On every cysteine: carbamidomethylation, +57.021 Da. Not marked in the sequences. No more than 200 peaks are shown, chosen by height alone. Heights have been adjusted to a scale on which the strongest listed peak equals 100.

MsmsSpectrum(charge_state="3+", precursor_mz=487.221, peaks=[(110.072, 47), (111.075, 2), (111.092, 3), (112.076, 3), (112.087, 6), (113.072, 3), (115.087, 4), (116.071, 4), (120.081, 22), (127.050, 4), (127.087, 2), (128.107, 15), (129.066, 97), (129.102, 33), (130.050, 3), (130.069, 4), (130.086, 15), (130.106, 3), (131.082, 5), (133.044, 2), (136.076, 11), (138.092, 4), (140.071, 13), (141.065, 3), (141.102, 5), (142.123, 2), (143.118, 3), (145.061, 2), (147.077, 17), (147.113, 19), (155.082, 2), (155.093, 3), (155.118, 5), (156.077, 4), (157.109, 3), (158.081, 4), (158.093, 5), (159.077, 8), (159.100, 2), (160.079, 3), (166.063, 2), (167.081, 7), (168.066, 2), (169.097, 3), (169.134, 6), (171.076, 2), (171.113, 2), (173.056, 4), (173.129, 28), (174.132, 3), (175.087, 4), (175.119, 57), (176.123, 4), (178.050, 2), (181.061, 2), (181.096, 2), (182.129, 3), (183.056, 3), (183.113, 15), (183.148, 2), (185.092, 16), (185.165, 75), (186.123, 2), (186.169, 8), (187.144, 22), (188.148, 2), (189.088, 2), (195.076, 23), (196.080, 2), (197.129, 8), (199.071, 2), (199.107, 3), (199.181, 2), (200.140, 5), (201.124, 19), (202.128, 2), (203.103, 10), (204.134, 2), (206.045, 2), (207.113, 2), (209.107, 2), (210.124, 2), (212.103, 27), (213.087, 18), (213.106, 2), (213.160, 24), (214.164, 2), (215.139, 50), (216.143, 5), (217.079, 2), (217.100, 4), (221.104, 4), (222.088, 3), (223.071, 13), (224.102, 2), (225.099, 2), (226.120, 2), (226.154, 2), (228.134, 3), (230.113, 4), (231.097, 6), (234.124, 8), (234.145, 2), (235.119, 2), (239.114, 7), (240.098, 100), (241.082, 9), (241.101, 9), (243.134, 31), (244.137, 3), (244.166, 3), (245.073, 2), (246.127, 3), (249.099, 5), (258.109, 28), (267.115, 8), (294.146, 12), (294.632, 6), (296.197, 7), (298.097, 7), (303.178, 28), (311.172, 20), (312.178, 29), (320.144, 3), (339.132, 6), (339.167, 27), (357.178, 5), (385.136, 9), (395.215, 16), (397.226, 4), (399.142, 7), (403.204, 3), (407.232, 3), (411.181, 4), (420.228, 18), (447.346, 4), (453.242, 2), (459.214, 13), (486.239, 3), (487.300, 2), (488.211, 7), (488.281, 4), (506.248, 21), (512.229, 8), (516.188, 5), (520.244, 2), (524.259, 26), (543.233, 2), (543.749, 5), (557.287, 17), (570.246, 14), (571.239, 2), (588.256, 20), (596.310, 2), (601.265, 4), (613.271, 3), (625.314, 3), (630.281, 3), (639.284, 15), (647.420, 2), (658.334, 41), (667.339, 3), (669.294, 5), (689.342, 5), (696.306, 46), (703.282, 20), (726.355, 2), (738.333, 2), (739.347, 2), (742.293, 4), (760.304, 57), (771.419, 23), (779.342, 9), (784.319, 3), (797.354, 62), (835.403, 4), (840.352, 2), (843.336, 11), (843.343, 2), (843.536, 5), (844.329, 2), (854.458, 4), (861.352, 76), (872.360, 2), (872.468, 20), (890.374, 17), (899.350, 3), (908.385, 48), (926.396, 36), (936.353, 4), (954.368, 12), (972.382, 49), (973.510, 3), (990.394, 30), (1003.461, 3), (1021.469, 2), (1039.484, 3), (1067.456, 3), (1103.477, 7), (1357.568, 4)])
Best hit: EQVIETGDEM(ox)HR (very strong)
Modified residues: oxidation on M10
Calculated mass: 1458.6409 Da
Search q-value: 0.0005
Species: Spodoptera frugiperda
Precursor neutral mass: 1458.641 Da
Peak identities: imm H at 110.072; imm H isotope at 111.075; imm R-NH3 at 112.087; y(1)-H2O at 157.109; y(1)-NH3 at 158.093; y(1) at 175.119; y(1) isotope at 176.123; y(3)++ at 230.113; b(2)-H2O at 240.098; b(2)-NH3 at 241.082; b(2)-H2O isotope at 241.101; b(2) at 258.109; y(4)++ at 294.632; y(2) at 312.178; b(3)-H2O at 339.167; b(3) at 357.178; y(3)-CH4SO at 395.215; y(3) at 459.214; y(4)-CH4SO at 524.259; y(9)-H2O++ at 543.233; y(4)-H2O at 570.246; y(4) at 588.256; y(5)-CH4SO at 639.284; y(6)-CH4SO at 696.306; y(5) at 703.282; y(6)-H2O at 742.293; y(6) at 760.304; y(7)-CH4SO at 797.354; y(7)-H2O at 843.336; y(7)-NH3 at 844.329; y(7) at 861.352; y(8)-CH4SO at 926.396; y(8)-H2O at 972.382; y(8) at 990.394; y(9)-CH4SO at 1039.484; y(9) at 1103.477

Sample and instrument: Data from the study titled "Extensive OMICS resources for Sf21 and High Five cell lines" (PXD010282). The study covers Spodoptera frugiperda and Trichoplusia ni. Sample conditions: strain: Sf21; material: cells; extract: tryptic peptides, high pH reversed-phase prefractionated; method: MaxQuant Andromeda peak list, HCD FTMS. Digestion protease: trypsin. The software merged each recognised isotope cluster into one peak at charge 1.